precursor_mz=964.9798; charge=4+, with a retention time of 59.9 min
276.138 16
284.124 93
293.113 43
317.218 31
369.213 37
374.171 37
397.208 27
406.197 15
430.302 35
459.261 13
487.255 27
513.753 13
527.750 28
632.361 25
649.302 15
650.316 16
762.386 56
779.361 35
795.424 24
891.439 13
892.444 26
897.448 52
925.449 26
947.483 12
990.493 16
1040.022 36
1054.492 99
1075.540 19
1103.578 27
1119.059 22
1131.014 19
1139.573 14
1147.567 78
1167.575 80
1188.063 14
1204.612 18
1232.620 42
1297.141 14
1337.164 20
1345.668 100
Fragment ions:
- 276.14: b2
- 284.12: internal-PEG
- 293.11: internal-YE
- 317.22: y3
- 374.17: internal-PEF
- 397.21: internal-IPEG
- 406.20: internal-IYE
- 430.30: y4
- 487.26: internal-PEFI
- 527.75: b8++
- 632.36: y6
- 649.30: b5
- 650.32: internal-PEFIY
- 762.39: b6
- 779.36: internal-PEFIYE
- 795.42: y7
- 897.45: y26+++
- 925.45: b7
- 947.48: y17++
- 990.49: b8-CH4SO
- 1040.02: y19++
- 1054.49: b8
- 1075.54: y20++
- 1103.58: b9-CH4SO
- 1119.06: y21++
- 1147.57: y22++
- 1167.58: b9
- 1232.62: y24++
- 1297.14: y25++
- 1337.16: y26-NH3++
- 1345.67: y26++
Rank 1: M[Oxidation]KPEFIYEIPEGLGSAGQATAEREAEQLYSDLIGK (confidence 99%)
Explained intensity: 88%
Backbone bonds with an ion: 17 of 34
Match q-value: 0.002
From protein: Uncharacterized protein (VSAL_II0509, B6ERD0)
Residues: 16-50
Protein's organism: Aliivibrio salmonicida
Precursor neutral mass: 3855.890 Da
Peptide ends: one end was not made by the enzyme
Residues whose order the peaks leave open: M1-K2, P3-F5, G12-L13, G17-Q18, A19-L28, S30-D31, I33-K35

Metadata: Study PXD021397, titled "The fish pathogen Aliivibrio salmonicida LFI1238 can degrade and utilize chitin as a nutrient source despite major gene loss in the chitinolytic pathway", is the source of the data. In terms of species, the sample is from Aliivibrio salmonicida LFI1238. Sample conditions: strain: LFI1238; medium: minimal medium with 1% beta-chitin as sole carbon source; time: mid-exponential phase. Protein cleavage by trypsin. Fragmentation by HCD; spectra measured on Q Exactive.